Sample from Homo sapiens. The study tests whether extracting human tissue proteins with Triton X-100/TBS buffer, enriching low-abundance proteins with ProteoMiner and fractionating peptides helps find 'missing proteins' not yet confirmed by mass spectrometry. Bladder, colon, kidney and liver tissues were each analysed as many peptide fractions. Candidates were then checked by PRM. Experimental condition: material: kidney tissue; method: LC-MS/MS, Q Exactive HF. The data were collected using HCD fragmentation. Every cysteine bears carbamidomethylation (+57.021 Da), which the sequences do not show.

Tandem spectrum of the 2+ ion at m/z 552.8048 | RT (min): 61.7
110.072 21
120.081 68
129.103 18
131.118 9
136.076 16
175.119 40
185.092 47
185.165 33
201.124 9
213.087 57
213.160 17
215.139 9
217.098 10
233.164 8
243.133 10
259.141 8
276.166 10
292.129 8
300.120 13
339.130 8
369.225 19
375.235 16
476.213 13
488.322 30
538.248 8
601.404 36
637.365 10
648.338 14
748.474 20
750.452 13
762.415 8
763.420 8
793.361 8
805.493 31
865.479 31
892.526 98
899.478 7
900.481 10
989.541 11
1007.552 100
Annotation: 175.119 -> y1 +R, 276.166 -> y2 +T, 375.235 -> y3 +V, 488.322 -> y4 +L, 601.404 -> y5 +L, 748.474 -> y6 +F, 805.493 -> y7 +G, 892.526 -> y8 +S, 1007.552 -> y9 +D, 213.087 -> b2 +PD, 300.120 -> b3 +S, 259.141 -> y2-NH3, 989.541 -> y9-H2O, 339.130 -> b4-H2O, 185.092 -> a2, 185.165 -> internal-LV-CO, 201.124 -> internal-VT, 213.160 -> internal-LV, 292.129 -> internal-SGF, 120.081 -> imm F
Ranking:
1. PDSGFLLVTR 99%
Elemental formula: C50H81N13O15
Calculated monoisotopic mass: 1103.5975 Da
Explained intensity: 73%
From protein: Cadherin-16 (CDH16, O75309)
Taxon: Homo sapiens
Measured neutral mass: 1103.595 Da